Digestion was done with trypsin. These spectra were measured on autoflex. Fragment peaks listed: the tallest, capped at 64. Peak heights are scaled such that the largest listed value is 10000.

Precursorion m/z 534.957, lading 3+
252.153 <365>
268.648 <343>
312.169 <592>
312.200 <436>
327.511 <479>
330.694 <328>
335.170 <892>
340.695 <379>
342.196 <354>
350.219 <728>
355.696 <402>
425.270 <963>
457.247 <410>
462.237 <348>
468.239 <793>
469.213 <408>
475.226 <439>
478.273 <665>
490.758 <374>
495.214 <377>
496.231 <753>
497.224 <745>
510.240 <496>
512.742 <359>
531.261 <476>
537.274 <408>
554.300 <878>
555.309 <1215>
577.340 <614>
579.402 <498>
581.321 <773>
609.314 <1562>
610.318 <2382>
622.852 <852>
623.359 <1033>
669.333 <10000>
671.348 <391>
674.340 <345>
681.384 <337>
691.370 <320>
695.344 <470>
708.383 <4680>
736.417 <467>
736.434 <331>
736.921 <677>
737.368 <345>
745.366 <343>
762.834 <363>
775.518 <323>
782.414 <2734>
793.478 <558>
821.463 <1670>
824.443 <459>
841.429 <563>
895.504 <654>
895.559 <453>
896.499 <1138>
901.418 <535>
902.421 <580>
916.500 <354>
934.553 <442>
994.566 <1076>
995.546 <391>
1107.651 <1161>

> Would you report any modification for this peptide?
No.

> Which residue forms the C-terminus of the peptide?
Arginine, symbol R.

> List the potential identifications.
{"MNLHLVLIDELHR": "secure, 99%"}

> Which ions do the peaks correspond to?
669.333 [y5], 708.383 [b6], 782.414 [y6], 821.463 [b7], 609.314 [b5], 1107.651 [y9], 994.566 [y8], 623.359 [y10^2 13C], 425.270 [y3], 335.170 [y5^2], 554.300 [y4], 622.852 [y10^2], 468.239 [a4], 581.321 [a5], 496.231 [b4], 350.219 [internal-HLV], 736.921 [y12^2 13C], 478.273 [internal-NLHL], 895.504 [y7], 793.478 [a7], 736.417 [y12^2], 934.553 [b8], 537.274 [y4-NH3], 268.648 [y4-H2O^2], 691.370 [b6-NH3]

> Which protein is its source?
Exocyst complex component 4 (EXOC4, Q96A65), residues 186 to 198.

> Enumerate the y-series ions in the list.
y3, y4, y5, y6, y7, y8, y9, y10 and y12.

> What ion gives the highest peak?
m/z 669.333 is y5: the last 5 residues (DELHR), charge 1+.